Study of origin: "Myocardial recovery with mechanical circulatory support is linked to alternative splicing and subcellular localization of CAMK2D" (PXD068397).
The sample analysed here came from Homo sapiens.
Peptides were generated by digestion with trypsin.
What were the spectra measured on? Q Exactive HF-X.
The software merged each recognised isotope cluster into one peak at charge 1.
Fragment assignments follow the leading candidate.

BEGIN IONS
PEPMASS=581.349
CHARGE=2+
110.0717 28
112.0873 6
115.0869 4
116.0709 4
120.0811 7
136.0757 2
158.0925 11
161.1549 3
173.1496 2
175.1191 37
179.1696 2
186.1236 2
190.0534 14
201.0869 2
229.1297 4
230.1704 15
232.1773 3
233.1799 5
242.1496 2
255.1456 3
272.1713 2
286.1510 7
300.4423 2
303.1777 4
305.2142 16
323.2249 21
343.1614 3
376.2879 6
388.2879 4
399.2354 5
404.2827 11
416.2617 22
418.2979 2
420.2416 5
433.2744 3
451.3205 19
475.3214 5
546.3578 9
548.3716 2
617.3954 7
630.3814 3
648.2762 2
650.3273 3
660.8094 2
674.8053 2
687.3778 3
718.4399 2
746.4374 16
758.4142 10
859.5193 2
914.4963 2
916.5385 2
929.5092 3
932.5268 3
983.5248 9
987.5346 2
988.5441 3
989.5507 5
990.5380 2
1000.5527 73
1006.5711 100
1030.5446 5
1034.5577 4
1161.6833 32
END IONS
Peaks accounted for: 175.1191 -> y1 +R | 303.1777 -> y3 +GA | 416.2617 -> y4 +L | 687.3778 -> y7 +AAE | 758.4142 -> y8 +A | 404.2827 -> b1 +(+304.21)-V | 475.3214 -> b2 +A | 546.3578 -> b3 +A | 617.3954 -> b4 +A | 746.4374 -> b5 +E | 859.5193 -> b6 +L | 916.5385 -> b7 +G | 158.0925 -> y1-17 | 229.1297 -> y2-17 | 286.1510 -> y3-17 | 399.2354 -> y4-17 | 376.2879 -> a1 | 718.4399 -> a5 | 242.1496 -> int. LGA | 343.1614 -> int. AAAE | 112.0873 -> imm(R-17) | 305.2142 -> tag ion
Hits:
1) (+304.21)-VAAAELGAR, confident
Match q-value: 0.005; Protein: 5-hydroxymethyl-dUMP N-hydrolase (DNPH1, O43598); Residues: 57-65; Neutral mass: 1160.683 Da; Order not fixed by the main ion series: none